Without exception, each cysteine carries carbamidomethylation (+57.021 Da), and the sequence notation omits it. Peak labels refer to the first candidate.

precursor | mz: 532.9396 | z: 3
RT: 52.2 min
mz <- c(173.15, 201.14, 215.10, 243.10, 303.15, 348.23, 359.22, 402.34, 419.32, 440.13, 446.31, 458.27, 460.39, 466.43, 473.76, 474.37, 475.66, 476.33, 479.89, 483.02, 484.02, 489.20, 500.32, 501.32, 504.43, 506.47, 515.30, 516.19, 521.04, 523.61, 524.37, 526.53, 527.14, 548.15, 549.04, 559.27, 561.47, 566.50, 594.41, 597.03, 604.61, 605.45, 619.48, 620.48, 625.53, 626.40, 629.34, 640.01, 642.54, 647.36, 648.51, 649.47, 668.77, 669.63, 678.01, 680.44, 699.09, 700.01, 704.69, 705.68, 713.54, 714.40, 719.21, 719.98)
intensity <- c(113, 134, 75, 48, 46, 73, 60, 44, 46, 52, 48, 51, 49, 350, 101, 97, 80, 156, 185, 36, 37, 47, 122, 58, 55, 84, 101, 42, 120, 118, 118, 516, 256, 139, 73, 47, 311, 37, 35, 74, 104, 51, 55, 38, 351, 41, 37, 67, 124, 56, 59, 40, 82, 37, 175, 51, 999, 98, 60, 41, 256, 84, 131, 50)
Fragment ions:
  500.32 y6
  402.34 y8++
  561.47 y12++
  597.03 y13++
  625.53 y14++
  699.09 y15++
  466.43 y15+++
  201.14 b2
  348.23 b3
  458.27 b5-H2O
  515.30 b6-H2O
  173.15 a2
  475.66 y9++ or b10++
  527.14 parent-H2O+++
  516.19 b6-H2O iso1
Putative IDs:
- SLFGAGGGFRFPGGGGR (99%)
Theoretical neutral mass: 1595.7957 Da | Mass error: +0.8 ppm | Protein match: Chaperone protein DnaJ (dnaJ, U1FBP9) | Species: Cutibacterium granulosum

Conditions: Species of origin: Cutibacterium granulosum DSM 20700. Enzyme: trypsin. Mass spectrometer: Orbitrap Fusion Lumos. Fragmentation method: CID. Low-resolution MS/MS; allow 0.5 m/z on fragment masses.